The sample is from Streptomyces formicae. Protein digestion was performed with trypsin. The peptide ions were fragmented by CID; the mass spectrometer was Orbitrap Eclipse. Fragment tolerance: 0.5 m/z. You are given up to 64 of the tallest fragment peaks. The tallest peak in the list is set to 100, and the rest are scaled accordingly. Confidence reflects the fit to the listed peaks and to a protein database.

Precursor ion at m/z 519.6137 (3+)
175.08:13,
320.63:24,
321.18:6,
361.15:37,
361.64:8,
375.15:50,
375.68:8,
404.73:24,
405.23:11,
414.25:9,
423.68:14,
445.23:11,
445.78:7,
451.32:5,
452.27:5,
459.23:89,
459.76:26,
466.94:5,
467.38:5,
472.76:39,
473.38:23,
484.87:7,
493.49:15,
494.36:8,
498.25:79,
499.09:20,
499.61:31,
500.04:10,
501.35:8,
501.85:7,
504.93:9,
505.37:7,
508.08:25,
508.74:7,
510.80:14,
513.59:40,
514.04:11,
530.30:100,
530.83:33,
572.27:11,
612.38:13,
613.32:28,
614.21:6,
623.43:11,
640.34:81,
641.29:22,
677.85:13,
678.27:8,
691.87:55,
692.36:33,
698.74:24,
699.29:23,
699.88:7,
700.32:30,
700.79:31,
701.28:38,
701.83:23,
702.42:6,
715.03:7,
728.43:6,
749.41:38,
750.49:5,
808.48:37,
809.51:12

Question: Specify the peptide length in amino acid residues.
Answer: 10 residues in total.

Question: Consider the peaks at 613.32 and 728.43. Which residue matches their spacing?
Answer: The step is 115.11; aspartate (D) has residue mass 115.03 and matches it.

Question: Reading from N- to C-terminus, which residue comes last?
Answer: Arginine, symbol R.

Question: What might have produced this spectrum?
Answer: (tmtpro)-RPGTIDDWHR [0.98]

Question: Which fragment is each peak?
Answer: 175.08 y1; 472.76 b6(2+); 498.25 y3; 499.09 y3 13C; 513.59 parent-18(3+); 530.30 b7(2+) or a2; 613.32 y4; 614.21 y4 13C; 623.43 b8(2+); 691.87 b9(2+); 728.43 y5

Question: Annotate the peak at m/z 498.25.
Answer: m/z 498.25 is due to y3, that is, the last 3 residues (WHR), charge 1+.

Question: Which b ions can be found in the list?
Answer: b6, b8 and b9.